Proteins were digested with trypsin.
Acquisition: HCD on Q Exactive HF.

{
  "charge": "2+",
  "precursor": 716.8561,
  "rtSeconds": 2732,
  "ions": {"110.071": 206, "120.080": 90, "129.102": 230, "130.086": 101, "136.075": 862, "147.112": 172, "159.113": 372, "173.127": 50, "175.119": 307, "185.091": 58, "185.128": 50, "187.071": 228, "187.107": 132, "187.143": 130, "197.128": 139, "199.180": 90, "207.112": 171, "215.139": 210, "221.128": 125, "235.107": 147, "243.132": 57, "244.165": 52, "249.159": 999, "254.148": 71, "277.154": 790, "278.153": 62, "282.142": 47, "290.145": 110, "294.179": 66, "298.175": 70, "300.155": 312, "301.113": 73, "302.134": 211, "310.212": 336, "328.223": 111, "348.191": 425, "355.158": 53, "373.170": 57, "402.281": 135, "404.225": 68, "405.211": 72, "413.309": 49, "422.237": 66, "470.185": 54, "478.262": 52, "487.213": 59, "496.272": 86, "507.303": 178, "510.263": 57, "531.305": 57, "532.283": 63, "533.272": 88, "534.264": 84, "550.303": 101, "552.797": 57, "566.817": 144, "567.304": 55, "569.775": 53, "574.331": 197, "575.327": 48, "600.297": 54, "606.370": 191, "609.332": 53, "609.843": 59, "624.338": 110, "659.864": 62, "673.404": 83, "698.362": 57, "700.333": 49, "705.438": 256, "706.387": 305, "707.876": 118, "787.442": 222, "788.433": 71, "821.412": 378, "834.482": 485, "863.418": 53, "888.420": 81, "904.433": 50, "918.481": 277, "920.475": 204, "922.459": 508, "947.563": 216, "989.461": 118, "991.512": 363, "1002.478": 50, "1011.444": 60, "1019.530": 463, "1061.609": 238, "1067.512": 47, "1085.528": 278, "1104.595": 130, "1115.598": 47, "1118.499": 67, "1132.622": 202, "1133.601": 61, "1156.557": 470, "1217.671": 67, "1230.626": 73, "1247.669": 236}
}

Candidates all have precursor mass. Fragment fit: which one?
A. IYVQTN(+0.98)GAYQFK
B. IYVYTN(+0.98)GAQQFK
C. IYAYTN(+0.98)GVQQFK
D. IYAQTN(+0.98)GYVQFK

Answer C: IYAYTN(+0.98)GVQQFK. Per candidate, the matched b and y ions number 5 for A, 6 for B, 11 for C and 7 for D.

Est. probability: 0.99
Annotation: 249.159 a2 | 136.075 immonium Y | 277.154 b2 | 922.459 y8 | 1156.557 y10 | 348.191 b3 | 821.412 y7 | 706.387 y6 | 1085.528 y9 | 129.102 y1-H2O | 147.112 y1 | 130.086 y1-NH3 | 550.303 y4 | 120.080 immonium F | 533.272 y4-NH3 | 534.264 y9-H2O^2+ | 405.211 y3-NH3 | 404.225 y3-H2O | 422.237 y3 | 294.179 y2 | 532.283 y4-H2O | 373.170 internal-TN(+0.98)GV | 569.775 y10-H2O^2+ | 1067.512 y9-H2O